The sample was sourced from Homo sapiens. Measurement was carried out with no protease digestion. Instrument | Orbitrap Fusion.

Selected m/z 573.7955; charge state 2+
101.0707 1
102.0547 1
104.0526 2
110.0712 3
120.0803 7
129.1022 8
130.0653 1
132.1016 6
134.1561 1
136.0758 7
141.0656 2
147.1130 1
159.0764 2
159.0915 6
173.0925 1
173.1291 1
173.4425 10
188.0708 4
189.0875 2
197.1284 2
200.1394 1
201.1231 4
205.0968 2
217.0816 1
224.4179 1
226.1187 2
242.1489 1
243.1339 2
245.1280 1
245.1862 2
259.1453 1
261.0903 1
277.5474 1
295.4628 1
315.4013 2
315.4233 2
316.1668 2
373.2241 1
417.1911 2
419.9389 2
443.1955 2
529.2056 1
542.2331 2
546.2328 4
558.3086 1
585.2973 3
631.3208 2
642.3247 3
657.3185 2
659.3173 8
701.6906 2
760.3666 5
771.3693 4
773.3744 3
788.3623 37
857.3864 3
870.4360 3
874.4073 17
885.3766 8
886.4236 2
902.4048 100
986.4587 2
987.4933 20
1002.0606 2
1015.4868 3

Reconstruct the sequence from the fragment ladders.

Precursor m/z 573.7955, charge 2+, neutral mass 1145.576 Da.

b-ion series, N-terminus onward, starting at 1.007 (a proton):
b2 261.0903: +260.0830 = a gap that may be E + M (this step gives no order)
b3 417.1911: +156.1008 = R
b4 546.2328: +129.0417 = E
b5 659.3173: +113.0845 = L/I
b6 788.3623: +129.0450 = E
b7 902.4048: +114.0425 = N
b8 1015.4868: +113.0820 = L/I
Last b -> MH+ - H2O (whole peptide): 113.09 = L/I

Combined: [260.0830]RELENLL. These steps give only the mass of each gap. Each L may be isoleucine.

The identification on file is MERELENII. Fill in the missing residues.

ME weighs 260.083, for the gap of 260.0830.
Whole peptide: calculated 1145.575 Da, measured 1145.576.

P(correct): 99%
Peak annotations: 902.40 = b7, 788.36 = b6, 987.49 = a8, 874.41 = a7, 885.38 = b7-NH3, 659.32 = b5, 132.10 = y1, 760.37 = a6, 546.23 = b4, 1015.49 = b8, 417.19 = b3, 104.05 = Imm-M, 245.19 = y2, 631.32 = a5, 243.13 = internal EL, 443.20 = b7-NH3^2, 529.21 = b4-NH3, 102.05 = Imm-E, 261.09 = b2